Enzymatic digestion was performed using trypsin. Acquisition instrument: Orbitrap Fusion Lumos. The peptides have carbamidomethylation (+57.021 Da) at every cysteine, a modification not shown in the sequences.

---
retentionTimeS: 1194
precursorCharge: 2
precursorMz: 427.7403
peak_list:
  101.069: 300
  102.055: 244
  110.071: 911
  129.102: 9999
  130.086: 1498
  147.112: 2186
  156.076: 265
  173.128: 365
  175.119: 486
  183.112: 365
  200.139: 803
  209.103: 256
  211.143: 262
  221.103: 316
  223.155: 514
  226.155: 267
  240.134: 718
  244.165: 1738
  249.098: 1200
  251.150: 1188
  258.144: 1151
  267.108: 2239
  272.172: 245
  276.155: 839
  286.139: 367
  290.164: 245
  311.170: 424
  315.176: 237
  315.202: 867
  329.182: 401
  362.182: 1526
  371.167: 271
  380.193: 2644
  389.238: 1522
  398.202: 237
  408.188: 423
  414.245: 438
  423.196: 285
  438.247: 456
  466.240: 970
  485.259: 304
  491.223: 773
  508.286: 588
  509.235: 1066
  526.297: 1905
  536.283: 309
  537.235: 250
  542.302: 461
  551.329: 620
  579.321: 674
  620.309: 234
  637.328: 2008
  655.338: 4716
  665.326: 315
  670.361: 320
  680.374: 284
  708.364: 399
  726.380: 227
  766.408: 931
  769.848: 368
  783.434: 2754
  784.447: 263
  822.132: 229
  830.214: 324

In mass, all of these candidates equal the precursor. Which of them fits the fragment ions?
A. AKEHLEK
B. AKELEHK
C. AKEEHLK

It is A, AKEHLEK. The counts of b and y ions that match are 12 for A, 7 for B and 7 for C.

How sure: very strong
Peak identities: 147.112: y1 +K | 276.155: y2 +E | 389.238: y3 +L | 526.297: y4 +H | 655.338: y5 +E | 783.434: y6 +K | 200.139: b2 +AK | 329.182: b3 +E | 466.240: b4 +H | 579.321: b5 +L | 290.164: b5++ | 708.364: b6 +E | 129.102: y1-H2O | 130.086: y1-NH3 | 258.144: y2-H2O | 508.286: y4-H2O | 637.328: y5-H2O | 766.408: y6-NH3 | 183.112: b2-NH3 | 311.170: b3-H2O | 438.247: a4 | 551.329: a5 | 680.374: a6 | 223.155: internal-HL-CO | 249.098: internal-EH-H2O | 251.150: internal-HL | 267.108: internal-EH | 362.182: internal-EHL-H2O | 380.193: internal-EHL | 509.235: internal-EHLE | 102.055: imm. E | 110.071: imm. H